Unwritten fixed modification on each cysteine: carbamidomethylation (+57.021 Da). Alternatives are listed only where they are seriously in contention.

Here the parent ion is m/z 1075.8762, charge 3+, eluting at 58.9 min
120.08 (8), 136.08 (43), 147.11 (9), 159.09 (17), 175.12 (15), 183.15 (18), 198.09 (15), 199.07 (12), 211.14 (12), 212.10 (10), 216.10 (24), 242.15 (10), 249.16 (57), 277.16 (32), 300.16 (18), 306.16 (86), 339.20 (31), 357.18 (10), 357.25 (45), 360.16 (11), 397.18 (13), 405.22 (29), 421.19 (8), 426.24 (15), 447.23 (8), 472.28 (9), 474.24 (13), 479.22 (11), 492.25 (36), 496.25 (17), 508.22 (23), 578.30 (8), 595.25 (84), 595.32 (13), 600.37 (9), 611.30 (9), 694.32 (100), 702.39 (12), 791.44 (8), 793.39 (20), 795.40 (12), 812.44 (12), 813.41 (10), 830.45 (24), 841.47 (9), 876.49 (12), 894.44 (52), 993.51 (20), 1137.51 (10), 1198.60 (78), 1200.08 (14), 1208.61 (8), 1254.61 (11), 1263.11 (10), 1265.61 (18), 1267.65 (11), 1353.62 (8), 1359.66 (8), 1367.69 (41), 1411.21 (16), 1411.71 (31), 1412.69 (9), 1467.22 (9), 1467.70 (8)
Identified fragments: 147.11 = y1 +K | 357.25 = y3 +PI | 472.28 = y4 +D | 600.37 = y5 +K | 876.49 = y7 +FE | 1267.65 = y10 +YEV | 1198.60 = y20(2+) | 1367.69 = y23(2+) +PLQ | 1411.21 = y24(2+) +S | 277.16 = b2 +YL | 405.22 = b3 +Q | 492.25 = b4 +S | 702.39 = b6 +PL | 830.45 = b7 +Q | 474.24 = b4-H2O | 812.44 = b7-H2O | 813.41 = b7-NH3 | 249.16 = a2 | 339.20 = PLQ internal | 360.16 = LMD internal | 426.24 = LQSP internal | 120.08 = immonium F | 136.08 = immonium Y | 1411.71 = y24(2+) iso1
Peptide candidates:
1. YLQSPLQPLMDNLESQTYEVFEKDPIK, very likely, 90%
Modified residues: none | Calculated mass: 3224.5951 Da | Bond coverage: 11 of 26 | Source protein: Protein arginine N-methyltransferase 5 (PRMT5, O14744) | Protein positions: 307-333 | Organism: Homo sapiens | Precursor neutral mass: 3224.607 Da | Order not fixed by the main ion series: Y1-L2, P5-L6, P8-T17, Y18-V20, F21-E22, P25-I26
Likely interfering peptide: NPNAVVTLENWQFEEWGSQVTVVSSDMR [z=3] - 175.12 = y1 | 212.10 = b2 | 306.16 = y2 | 397.18 = b4 | 421.19 = y3 | 496.25 = b5 | 508.22 = y4 | 595.32 = b6 | 694.32 = y6 | 793.39 = y7 | 894.44 = y8 | 993.51 = y9 | 1208.61 = y11

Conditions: Taxonomy: Homo sapiens. Fragmentation was carried out by HCD.